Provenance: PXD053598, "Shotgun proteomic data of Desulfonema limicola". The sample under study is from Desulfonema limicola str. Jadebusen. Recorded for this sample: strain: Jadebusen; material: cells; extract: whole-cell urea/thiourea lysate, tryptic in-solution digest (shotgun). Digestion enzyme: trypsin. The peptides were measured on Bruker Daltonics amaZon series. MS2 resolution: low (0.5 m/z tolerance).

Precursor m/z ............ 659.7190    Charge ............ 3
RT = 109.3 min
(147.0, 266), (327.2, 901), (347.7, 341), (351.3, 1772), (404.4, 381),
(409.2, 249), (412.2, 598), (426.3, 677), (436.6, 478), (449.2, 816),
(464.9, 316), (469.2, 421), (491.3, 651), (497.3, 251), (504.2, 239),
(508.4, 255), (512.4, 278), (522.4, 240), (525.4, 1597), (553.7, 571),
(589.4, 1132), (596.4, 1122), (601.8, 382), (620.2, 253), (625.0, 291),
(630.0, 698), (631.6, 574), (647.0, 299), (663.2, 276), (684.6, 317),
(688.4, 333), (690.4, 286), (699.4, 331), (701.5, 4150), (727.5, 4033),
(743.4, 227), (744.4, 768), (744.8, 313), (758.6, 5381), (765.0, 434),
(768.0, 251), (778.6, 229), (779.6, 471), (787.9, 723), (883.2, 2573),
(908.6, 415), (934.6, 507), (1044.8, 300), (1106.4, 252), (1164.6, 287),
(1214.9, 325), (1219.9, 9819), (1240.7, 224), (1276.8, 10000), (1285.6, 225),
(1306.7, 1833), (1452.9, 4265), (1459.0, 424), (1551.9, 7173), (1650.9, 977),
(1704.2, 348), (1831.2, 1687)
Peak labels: 404.4 = y3, 491.3 = y4, 701.5 = y6, 351.3 = y6 2+, 758.6 = y7, 464.9 = y9 2+, 522.4 = y10 2+, 1452.9 = y14, 1551.9 = y15, 1650.9 = y16, 883.2 = y17 2+, 589.4 = y17 3+, 327.2 = b3, 426.3 = b4, 934.6 = b9, 1219.9 = b12, 1276.8 = b13, 1831.2 = b18, 508.4 = b5-NH3, 630.0 = b13-H2O 2+, 778.6 = b16-H2O 2+, 525.4 = b5 or b10 2+
Proposed sequence: VLNVVGRPVDGLGPISQEK (confidence 99%)
PTMs: none
Elemental formula: C87H149N25O27
Bonds covered: 11 of 18
Observed mass: 1976.135 Da